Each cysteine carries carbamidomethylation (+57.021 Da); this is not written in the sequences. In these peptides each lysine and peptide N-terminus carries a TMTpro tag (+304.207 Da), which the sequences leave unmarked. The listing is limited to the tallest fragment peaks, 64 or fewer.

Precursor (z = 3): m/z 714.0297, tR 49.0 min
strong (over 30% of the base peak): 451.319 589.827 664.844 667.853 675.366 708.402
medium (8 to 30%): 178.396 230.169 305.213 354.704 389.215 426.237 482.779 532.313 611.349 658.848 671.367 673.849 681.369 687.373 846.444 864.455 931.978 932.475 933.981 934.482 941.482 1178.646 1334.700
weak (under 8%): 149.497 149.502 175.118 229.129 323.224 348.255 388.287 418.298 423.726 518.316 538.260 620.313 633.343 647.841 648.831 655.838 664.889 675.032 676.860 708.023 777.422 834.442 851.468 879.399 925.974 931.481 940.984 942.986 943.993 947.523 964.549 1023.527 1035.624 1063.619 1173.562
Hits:
1. RNFELVDSS(+79.97)PCK (prob. 0.99)
Mass error: -0.4 ppm
Intensity explained: 47%
Protein: Serine/threonine-protein kinase greatwall (MASTL, Q96GX5)
Order not shown by the fragments: R1-E4
Peaks accounted for: {"305.213": "cleaved tag", "354.704": "y3 2+", "389.215": "y4-H3PO4 2+", "426.237": "b4 2+", "451.319": "y1", "482.779": "b5 2+", "532.313": "b6 2+", "589.827": "b7 2+", "611.349": "y2", "633.343": "b8 2+", "667.853": "b9-H3PO4 2+", "681.369": "precursor-H3PO4 3+", "708.023": "precursor-H2O 3+", "708.402": "y3", "777.422": "y4-H3PO4", "834.442": "b4-NH3", "851.468": "b4", "864.455": "y5-H3PO4", "947.523": "b5-NH3", "964.549": "b5", "1035.624": "a6", "1063.619": "b6", "1178.646": "b7", "1334.700": "b9-H3PO4"}

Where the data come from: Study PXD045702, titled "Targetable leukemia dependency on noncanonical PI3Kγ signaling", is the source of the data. Sample organism: Homo sapiens. Protease for the digest: trypsin. Peptides were fragmented with HCD and the spectra were recorded on Orbitrap Fusion Lumos.